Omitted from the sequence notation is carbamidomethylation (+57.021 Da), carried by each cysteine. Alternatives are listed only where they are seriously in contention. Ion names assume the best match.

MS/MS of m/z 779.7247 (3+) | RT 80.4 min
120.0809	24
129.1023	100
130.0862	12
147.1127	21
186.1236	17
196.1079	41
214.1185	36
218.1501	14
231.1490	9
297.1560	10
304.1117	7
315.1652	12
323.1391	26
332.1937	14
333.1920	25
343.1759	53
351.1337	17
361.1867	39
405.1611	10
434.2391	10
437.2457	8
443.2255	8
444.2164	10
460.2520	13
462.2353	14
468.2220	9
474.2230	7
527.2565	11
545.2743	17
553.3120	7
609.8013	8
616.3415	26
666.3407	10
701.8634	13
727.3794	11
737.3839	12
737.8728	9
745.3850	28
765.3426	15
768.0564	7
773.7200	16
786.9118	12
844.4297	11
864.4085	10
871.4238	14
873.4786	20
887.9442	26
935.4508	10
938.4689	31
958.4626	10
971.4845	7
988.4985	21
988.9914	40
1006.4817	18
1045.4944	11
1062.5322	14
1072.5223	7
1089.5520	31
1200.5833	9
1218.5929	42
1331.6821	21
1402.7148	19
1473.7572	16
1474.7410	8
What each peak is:
| m/z | ion |
|---|---|
| 147.1127 | y(1) +K |
| 218.1501 | y(2) +A |
| 332.1937 | y(3) +N |
| 460.2520 | y(4) +Q |
| 616.3415 | y(6) +GV |
| 745.3850 | y(7) +E |
| 873.4786 | y(8) +K |
| 437.2457 | y(8) 2+ |
| 988.4985 | y(9) +D |
| 1089.5520 | y(10) +T |
| 545.2743 | y(10) 2+ |
| 1218.5929 | y(11) +E |
| 609.8013 | y(11) 2+ |
| 1331.6821 | y(12) +I |
| 666.3407 | y(12) 2+ |
| 1402.7148 | y(13) +A |
| 701.8634 | y(13) 2+ |
| 1473.7572 | y(14) +A |
| 737.3839 | y(14) 2+ |
| 786.9118 | y(15) 2+ +V |
| 844.4297 | y(16) 2+ +D |
| 887.9442 | y(17) 2+ +S |
| 938.4689 | y(18) 2+ +T |
| 988.9914 | y(19) 2+ +T |
| 1062.5322 | y(20) 2+ +F |
| 214.1185 | b(2) +[Formyl]-GK |
| 361.1867 | b(3) +F |
| 462.2353 | b(4) +T |
| 765.3426 | b(7) +TSD |
| 864.4085 | b(8) +V |
| 935.4508 | b(9) +A |
| 468.2220 | b(9) 2+ |
| 1006.4817 | b(10) +A |
| 129.1023 | y(1)-H2O |
| 130.0862 | y(1)-NH3 |
| 315.1652 | y(3)-NH3 |
| 443.2255 | y(4)-NH3 |
| 727.3794 | y(7)-H2O |
| 971.4845 | y(9)-NH3 |
| 1072.5223 | y(10)-NH3 |
| 1200.5833 | y(11)-H2O |
| 196.1079 | b(2)-H2O |
| 343.1759 | b(3)-H2O |
| 186.1236 | a(2) |
| 333.1920 | a(3) |
| 434.2391 | a(4) |
| 773.7200 | p-H2O 3+ |
| 304.1117 | TSD internal |
| 405.1611 | TTSD internal |
| 474.2230 | ETDK internal |
| 120.0809 | imm F |
Assignment: [Formyl]-GKFTTSDVAAIETDKEGVQNAK
How sure: 0.90
PTMs: formylation on the N-terminus
Error: +1.1 ppm
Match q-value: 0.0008
Species: Mus musculus
Order not fixed by the main ion series: G1-K2, G17-V18

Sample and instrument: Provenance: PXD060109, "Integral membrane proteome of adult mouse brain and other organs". Origin (species): Mus musculus. Experimental condition: genotype: wild type; material: forebrain; extract: integral membrane fraction (carbonate-extracted); time: adult. Enzyme used for proteolysis: trypsin.